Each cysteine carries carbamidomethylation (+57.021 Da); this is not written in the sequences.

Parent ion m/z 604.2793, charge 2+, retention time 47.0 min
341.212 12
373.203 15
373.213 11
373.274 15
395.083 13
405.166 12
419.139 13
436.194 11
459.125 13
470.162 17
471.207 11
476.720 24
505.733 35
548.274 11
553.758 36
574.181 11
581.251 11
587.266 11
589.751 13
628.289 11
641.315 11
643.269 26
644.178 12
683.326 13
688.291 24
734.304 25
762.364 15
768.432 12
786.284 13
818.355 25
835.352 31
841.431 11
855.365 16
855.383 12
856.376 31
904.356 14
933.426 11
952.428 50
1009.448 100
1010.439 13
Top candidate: TPGPGDYFPEK
Chance of being right: 0.99
Formula: C56H78N12O18; Matched intensity: 39%; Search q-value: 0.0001; Measured neutral mass: 1206.544 Da; Peptide ends: one end was not made by the enzyme; Residues whose order the peaks leave open: G5-D6, P9-K11
Peak assignments:
373.21,y(3)
683.33,y(5)
855.38,y(7)
952.43,y(8)
476.72,y(8) 2+
1009.45,y(9)
553.76,y(10) 2+
688.29,b(7)
835.35,b(8)

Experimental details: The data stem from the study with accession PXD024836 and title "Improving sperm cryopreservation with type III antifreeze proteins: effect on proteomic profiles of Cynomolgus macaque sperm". Experimental condition: organism: Macaca fascicularis; material: sperm. Proteolysis was carried out with trypsin. For these measurements the instrument was timsTOF Pro.